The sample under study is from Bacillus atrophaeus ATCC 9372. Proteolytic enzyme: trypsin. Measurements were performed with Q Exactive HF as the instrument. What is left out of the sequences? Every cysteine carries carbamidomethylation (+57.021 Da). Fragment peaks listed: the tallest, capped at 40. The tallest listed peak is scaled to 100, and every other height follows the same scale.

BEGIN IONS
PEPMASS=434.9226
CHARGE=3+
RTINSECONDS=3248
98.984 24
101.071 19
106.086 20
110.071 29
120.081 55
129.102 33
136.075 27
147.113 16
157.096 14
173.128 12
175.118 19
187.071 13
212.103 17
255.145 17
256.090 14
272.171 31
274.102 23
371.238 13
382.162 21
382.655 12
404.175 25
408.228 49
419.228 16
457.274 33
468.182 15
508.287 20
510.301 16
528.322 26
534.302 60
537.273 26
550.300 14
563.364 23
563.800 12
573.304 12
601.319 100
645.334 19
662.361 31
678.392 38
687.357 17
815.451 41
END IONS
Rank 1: KQGITIQYVPR
Estimated probability: 99%
Explained intensity: 30%; Bonds covered: 5 of 10; Protein: 23S rRNA methyltransferase (BATR1942_19090, A0ABM5M3K7); Species: Bacillus atrophaeus
Ions assigned: y1 = 175.118 | y2 = 272.171 | y3 = 371.238 | y4 = 534.302 | y5 = 662.361 | y2-NH3 = 255.145 | y5-NH3 = 645.334 | b2-H2O(2+) = 120.081 | b5-H2O = 510.301 | Imm-Q = 101.071 | Imm-Y = 136.075